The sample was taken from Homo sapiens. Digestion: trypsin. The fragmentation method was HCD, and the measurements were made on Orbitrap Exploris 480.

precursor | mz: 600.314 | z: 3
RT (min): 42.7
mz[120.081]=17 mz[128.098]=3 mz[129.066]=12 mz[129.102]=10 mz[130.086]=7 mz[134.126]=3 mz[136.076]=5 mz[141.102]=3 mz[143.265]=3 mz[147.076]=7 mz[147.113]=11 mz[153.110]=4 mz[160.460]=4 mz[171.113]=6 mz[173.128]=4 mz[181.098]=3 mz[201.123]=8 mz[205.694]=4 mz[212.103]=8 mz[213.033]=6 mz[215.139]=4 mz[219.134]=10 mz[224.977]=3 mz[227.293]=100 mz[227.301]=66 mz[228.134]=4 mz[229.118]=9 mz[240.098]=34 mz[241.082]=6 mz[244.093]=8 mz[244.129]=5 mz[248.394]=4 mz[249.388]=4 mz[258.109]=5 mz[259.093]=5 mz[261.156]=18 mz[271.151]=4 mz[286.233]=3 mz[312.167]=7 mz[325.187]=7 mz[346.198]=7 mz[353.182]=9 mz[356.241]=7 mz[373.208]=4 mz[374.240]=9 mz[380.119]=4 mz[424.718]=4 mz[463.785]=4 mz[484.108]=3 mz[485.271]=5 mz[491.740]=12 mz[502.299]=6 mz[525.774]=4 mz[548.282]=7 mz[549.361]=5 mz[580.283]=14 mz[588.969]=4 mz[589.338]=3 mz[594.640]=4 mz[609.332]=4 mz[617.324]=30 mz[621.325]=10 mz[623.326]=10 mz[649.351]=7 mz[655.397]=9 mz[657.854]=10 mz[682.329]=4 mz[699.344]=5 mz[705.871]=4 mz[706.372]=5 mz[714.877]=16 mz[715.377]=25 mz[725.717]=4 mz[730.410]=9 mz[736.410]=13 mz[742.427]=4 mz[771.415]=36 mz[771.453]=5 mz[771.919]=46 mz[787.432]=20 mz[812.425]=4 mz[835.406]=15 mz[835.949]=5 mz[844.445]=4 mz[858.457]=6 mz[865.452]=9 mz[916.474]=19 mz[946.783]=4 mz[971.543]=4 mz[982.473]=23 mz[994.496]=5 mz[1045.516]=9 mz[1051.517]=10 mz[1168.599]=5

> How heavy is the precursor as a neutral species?
1797.920 Da. Working: subtract the proton mass 1.00728 from the m/z, then multiply by 3.

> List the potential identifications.
EQLNRIEEGLDQINK
Match probability: 99%

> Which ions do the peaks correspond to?
129.102 y1-H2O; 130.086 y1-NH3; 147.113 y1; 240.098 b2-H2O; 241.082 b2-NH3; 244.129 y2-NH3; 258.109 b2; 261.156 y2; 312.167 b5-H2O++; 353.182 b3-H2O; 374.240 y3; 485.271 y4-NH3; 502.299 y4; 594.640 p-NH3+++; 617.324 y5; 623.326 b5-H2O; 657.854 y11++; 705.871 y12-H2O++; 706.372 y12-H2O++ M+1; 714.877 y12++; 715.377 y12++ M+1; 730.410 y6; 736.410 b6-H2O; 771.415 y13++; 771.919 y13++ M+1; 787.432 y7; 865.452 b7-H2O; 916.474 y8; 994.496 b8-H2O; 1045.516 y9; 1051.517 b9-H2O

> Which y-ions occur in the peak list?
y1, y2, y3, y4, y5, y6, y7, y8, y9, y11, y12 and y13.

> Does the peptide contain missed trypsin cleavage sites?
It contains 1, located after R5.

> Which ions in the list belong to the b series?
b2.

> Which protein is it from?
Synaptosomal-associated protein 23 (SNAP23, O00161), residues 50 to 64.